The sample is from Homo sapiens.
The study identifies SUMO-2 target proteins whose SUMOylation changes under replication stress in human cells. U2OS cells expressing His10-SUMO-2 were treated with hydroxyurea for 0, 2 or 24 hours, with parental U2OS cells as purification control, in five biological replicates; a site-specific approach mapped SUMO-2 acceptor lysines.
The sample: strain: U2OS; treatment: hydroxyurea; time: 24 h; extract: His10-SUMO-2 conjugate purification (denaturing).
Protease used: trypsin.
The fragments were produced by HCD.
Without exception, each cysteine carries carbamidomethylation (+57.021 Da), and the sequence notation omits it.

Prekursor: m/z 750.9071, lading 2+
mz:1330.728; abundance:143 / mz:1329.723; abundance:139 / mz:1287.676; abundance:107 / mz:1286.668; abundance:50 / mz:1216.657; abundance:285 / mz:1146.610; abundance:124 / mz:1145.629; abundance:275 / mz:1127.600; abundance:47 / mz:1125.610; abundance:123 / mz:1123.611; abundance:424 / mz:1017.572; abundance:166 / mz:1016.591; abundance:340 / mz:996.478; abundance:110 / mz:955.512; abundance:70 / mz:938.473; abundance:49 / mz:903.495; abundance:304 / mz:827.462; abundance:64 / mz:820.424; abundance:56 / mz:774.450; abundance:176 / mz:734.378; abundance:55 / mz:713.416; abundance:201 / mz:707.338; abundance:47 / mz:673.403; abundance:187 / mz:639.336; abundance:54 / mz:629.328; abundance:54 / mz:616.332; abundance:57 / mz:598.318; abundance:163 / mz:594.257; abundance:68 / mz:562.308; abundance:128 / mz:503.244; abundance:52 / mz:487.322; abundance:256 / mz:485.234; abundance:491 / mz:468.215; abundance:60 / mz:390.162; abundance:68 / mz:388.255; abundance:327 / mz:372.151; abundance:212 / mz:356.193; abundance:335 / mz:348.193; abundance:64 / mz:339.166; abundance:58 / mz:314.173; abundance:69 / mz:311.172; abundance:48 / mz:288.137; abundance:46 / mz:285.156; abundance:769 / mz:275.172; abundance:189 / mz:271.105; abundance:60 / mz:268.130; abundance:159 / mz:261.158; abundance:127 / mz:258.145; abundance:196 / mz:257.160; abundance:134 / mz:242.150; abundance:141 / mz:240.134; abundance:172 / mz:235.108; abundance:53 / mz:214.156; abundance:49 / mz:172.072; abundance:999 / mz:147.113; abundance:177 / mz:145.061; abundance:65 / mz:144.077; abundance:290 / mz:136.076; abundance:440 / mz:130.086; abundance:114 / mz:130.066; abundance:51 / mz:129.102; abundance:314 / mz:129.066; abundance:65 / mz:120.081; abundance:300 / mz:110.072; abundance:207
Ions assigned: 147.113 is y1 +K, 275.172 is y2 +Q, 388.255 is y3 +I, 487.322 is y4 +V, 673.403 is y5 +W, 774.450 is y6 +T, 903.495 is y7 +E, 1145.629 is y9 +EL, 1216.657 is y10 +A, 172.072 is b1 +(carb)-Q, 285.156 is b2 +L, 356.193 is b3 +A, 485.234 is b4 +E, 598.318 is b5 +L, 129.102 is y1-18, 130.086 is y1-17, 258.145 is y2-17, 1127.600 is y9-18, 268.130 is b2-17, 339.166 is b3-17, 468.215 is b4-17, 996.478 is b8-18, 144.077 is a1, 257.160 is a2, 214.156 is int(IQ-28), 242.150 is int(IQ), 288.137 is int(TW), 314.173 is int(LAE)
Hits:
- (carb)-QLAELETWVIQK (0.99)
Mods: carbamylation on the N-terminus
Molecular formula: C68H109N17O21
Mass error: +0.8 ppm
Bond coverage: 11 of 11
From protein: Histone-lysine N-methyltransferase SETDB1 (SETDB1, Q15047)
Protein positions: 60-71
Protein's organism: Homo sapiens
Precursor neutral mass: 1499.800 Da
Order not fixed by the main ion series: none